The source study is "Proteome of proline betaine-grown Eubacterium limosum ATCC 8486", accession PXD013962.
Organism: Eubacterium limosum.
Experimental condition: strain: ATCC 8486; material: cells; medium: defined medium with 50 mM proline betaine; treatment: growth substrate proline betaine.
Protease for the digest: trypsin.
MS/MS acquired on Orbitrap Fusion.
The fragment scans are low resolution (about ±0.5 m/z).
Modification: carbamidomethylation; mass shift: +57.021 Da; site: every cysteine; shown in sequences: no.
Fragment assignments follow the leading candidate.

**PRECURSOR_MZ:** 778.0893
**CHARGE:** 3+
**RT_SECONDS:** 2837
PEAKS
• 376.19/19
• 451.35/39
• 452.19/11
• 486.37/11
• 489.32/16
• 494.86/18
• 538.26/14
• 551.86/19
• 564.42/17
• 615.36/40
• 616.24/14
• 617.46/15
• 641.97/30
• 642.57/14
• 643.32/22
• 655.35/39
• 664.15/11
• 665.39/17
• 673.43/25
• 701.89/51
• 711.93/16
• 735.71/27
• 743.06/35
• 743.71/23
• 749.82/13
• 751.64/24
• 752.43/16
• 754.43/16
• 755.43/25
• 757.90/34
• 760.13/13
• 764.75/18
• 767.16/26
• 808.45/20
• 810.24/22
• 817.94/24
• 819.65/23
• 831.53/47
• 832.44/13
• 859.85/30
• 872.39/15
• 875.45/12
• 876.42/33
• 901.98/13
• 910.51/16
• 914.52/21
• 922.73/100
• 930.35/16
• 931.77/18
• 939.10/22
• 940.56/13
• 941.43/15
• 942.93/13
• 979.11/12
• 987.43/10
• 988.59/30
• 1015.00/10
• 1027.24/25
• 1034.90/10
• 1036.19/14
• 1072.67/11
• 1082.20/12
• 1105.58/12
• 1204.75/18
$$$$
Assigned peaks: 451.35: y3; 564.42: y4; 988.59: y8; 701.89: y12²⁺; 751.64: y13²⁺; 872.39: y15²⁺; 922.73: y16²⁺; 979.11: y17²⁺; 376.19: b3; 489.32: b4; 831.53: b7; 987.43: b9; 819.65: b15-H2O²⁺; 452.19: y3 isotope; 832.44: b7 isotope
Call: DFLITQIVGNENPLTLLFER
Probability: 99%
Modifications: none
Mass error: -0.6 ppm
Matched intensity: 31%
Cleavages seen: 9 of 19
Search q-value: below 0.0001
Neutral mass: 2331.246 Da